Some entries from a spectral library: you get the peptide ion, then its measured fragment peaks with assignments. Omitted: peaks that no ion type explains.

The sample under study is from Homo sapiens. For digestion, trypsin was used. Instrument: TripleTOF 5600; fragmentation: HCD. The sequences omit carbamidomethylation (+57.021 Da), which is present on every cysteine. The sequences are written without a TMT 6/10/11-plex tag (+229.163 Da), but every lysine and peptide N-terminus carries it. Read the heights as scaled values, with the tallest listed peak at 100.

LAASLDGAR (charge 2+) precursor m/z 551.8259
112.0869 3 imm R-NH3
158.0925 10 y1-NH3
175.1190 26 y1
230.1703 100 cleaved tag
286.1504 5 y3-NH3
303.1779 47 y3
315.2596 9 a1
343.2546 12 b1
401.1783 3 y4-NH3
414.2918 10 b2
485.3280 9 b3
543.3165 5 prec-NH3++
554.3489 3 b4-H2O
572.3597 12 b4
685.4443 2 b5
689.3553 3 y7
760.3917 7 y8
800.4709 10 b6
857.4904 5 b7
Certainty: 99%

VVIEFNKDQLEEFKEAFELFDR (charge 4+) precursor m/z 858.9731
120.0811 24 imm F
158.0925 4 y1-NH3
175.1193 52 y1
185.1654 4 int VI-CO
213.1598 3 int VI
215.1397 3 int IE-CO
230.1706 100 cleaved tag
243.1342 3 int IE
273.1209 4 y2-NH3
277.1189 3 int EF
301.2442 24 a1
329.2394 33 b1
400.3142 4 a2
420.1864 3 y3-NH3
428.3078 29 b2
437.2142 4 y3
541.3917 14 b3
550.2991 13 y4
634.3733 3 int EFK
642.4350 3 a4
670.4337 17 b4
679.3408 4 y5
692.3769 3 y9++
702.4203 11 b8++
734.4007 3 int FNKD
765.9122 3 y10++
817.4955 5 b5
822.9846 3 b10++
826.4092 5 y6
887.5057 3 b11++
897.4461 11 y7
931.5386 3 b6
952.0241 4 b12++
952.5276 6 b12++ 13C
1007.0065 3 y14-NH3++
1015.5174 3 y14++
1026.4905 6 y8
1530.8109 3 y10
Certainty: 99%

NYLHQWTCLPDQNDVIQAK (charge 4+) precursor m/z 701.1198
110.0711 30 imm H
133.0428 8 imm C(cam)
136.0754 11 imm Y
159.0919 7 imm W
213.0867 10 int PD
230.1702 100 cleaved tag
242.1505 6 int IQ
341.1461 6 int PDQ
376.2765 52 y1
379.2133 9 b4++
443.2430 25 b5++
447.3139 31 y2
507.2785 10 b2
557.3580 7 y3-H2O
558.3448 11 y3-NH3
570.2157 12 int PDQND
575.3715 25 y3
577.8032 15 b7-H2O++
586.8104 7 b7++
620.3618 22 b3
657.8179 6 b8-H2O++
658.3204 7 b8-H2O++ 13C
666.8241 8 b8++
688.4565 14 y4
729.4243 6 a4
757.4197 22 b4
885.4806 16 b5
Certainty: 99%

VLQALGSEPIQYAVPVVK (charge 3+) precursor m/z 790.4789
136.0756 20 imm Y
169.1335 20 int VP-CO
183.1492 34 int PI-CO
197.1284 20 int VP
211.1443 19 int PI
227.1029 5 int EP
230.1704 88 cleaved tag
235.1073 4 int YA
242.1502 7 int LQ
264.1346 6 int QY-CO
292.1293 7 int QY
301.2445 8 a1
329.2394 18 b1
339.2032 29 int PIQ
363.1671 9 int QYA
376.2765 62 y1
442.3231 18 b2
475.3454 47 y2
570.3824 35 b3
574.4144 17 y3
613.4247 5 a4
641.4202 58 b4
671.4669 100 y4
754.5042 41 b5
770.5342 9 y5
811.5255 30 b6
870.5582 5 a7
880.5458 13 b7-H2O
898.5571 27 b7
999.6020 13 a8
1009.5869 16 b8-H2O
1027.5994 65 b8
1237.7288 8 b10
Certainty: 99%

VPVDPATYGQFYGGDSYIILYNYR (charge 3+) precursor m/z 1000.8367
120.0806 32 imm F
136.0755 78 imm Y
158.0922 6 y1-NH3
169.0969 6 int PA
175.1189 22 y1
186.0893 6 int GQ
199.1810 6 int II-CO
221.0917 6 int YG
227.1748 7 int II
230.1701 100 cleaved tag
237.1231 9 int TY-CO
249.1588 6 int YI-CO
252.1342 17 int PAT-H2O
265.1179 4 int TY
270.1443 6 int PAT
277.1550 5 int YI
278.1144 8 int YN
301.2437 20 a1
312.1558 8 int PVD
321.1567 9 y2-NH3
329.2386 47 b1
338.1830 5 y2
349.1517 5 int YGQ
426.2916 6 b2
435.1996 5 y3-NH3
452.2272 10 y3
525.3596 11 b3
615.2883 11 y4
640.3867 95 b4
728.3744 13 y5
808.4717 12 b6
841.4526 10 y6
891.5130 18 b7-H2O
909.5162 10 b7
954.5414 7 y7
1117.5858 5 y8
1204.6194 9 y9
1205.6306 10 y9 13C
1433.7129 4 y12
Certainty: 99%

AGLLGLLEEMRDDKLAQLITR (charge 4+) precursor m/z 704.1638
158.0923 12 y1-NH3
175.1190 67 y1
230.1704 100 cleaved tag
273.2130 12 a1
301.2081 14 b1
358.2292 20 b2
443.3187 17 a3
471.3140 45 b3
584.3976 20 b4
586.3928 20 y8++
641.4185 68 b5
643.8993 12 y9++
701.4226 18 y6
726.5078 11 a6
754.5027 32 b6
771.4437 18 b17+++
771.7772 29 b17+++ 13C
821.9414 17 b13++
1115.6245 10 y17++
1116.1199 21 y17++ 13C
Certainty: 99%